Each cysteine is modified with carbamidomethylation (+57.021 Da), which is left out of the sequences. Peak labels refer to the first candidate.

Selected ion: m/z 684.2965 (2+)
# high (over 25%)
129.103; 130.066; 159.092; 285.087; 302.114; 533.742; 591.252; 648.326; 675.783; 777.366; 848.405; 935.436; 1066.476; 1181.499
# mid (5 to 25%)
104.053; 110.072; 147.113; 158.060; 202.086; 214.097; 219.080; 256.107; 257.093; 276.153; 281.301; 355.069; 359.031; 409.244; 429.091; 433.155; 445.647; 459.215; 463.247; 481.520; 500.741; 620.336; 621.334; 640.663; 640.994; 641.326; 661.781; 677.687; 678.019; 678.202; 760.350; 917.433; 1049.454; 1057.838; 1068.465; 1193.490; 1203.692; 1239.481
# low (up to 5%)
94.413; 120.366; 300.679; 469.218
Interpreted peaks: Imm-M at 104.05 | y(1)-H2O at 129.10 | y(1) at 147.11 | Imm-W at 159.09 | int. MS at 219.08 | b(2) at 302.11 | b(3) at 433.16 | y(8)-H2O++ at 459.22 | y(3) at 463.25 | y(9)++ at 533.74 | y(10)++ at 591.25 | y(5) at 648.33 | p-NH3++ at 675.78 | y(6) at 777.37 | y(7) at 848.41 | y(8)-H2O at 917.43 | y(8) at 935.44 | y(9)-NH3 at 1049.45 | y(9) at 1066.48 | y(10) at 1181.50
Call: WDMSAENARCK [0.99]
Mods: only the fixed ones; Molecular formula: C55H86N18O19S2; Theoretical neutral mass: 1366.5758 Da; Bond coverage: 8 of 10; Protein match: Tyrosine-protein kinase BAZ1B (BAZ1B, Q9UIG0)

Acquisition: Organism(s): Homo sapiens. Conditions of this sample: strain: U2OS; treatment: untreated; time: 0 h; extract: His10-SUMO-2 conjugate purification (denaturing). The sample was digested using trypsin. The data were collected using HCD fragmentation.